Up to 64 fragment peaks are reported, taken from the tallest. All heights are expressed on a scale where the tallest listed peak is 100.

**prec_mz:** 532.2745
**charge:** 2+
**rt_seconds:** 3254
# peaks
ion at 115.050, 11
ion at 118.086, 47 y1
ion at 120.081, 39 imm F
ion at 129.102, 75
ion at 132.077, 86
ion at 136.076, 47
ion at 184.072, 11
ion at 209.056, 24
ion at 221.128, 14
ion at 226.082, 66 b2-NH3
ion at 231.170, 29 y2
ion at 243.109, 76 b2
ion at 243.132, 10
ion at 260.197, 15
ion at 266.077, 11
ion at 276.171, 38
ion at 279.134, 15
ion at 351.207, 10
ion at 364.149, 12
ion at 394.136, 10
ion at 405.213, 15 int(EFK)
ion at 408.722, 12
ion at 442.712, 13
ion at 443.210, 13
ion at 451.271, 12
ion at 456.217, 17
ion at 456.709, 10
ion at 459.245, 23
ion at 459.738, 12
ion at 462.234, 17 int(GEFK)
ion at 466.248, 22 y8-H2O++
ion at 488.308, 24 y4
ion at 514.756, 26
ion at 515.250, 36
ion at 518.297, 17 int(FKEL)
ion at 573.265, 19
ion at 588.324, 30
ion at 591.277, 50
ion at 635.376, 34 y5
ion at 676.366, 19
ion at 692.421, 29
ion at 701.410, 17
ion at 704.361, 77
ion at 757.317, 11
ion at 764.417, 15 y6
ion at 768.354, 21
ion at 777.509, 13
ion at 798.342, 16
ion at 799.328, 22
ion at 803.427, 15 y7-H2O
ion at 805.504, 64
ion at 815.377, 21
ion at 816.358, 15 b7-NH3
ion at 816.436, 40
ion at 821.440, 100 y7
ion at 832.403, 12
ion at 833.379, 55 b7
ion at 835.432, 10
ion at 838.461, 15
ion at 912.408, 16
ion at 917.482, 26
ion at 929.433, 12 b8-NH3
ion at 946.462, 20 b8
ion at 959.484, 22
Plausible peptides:
1) NQGEFKELV, firm
Calculated mass: 1062.5346 Da; Explained intensity: 36%; Bonds covered: 6 of 8; Species: Homo sapiens; Measured neutral mass: 1062.534 Da

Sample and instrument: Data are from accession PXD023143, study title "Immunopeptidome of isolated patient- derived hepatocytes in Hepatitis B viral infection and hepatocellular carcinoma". Taxonomy: Homo sapiens. Conditions of this sample: extract: HLA-I bound peptides (immunoprecipitation). The peptides went into the measurement without being digested by a protease. MS instrument: Orbitrap Fusion Lumos | fragmentation: HCD.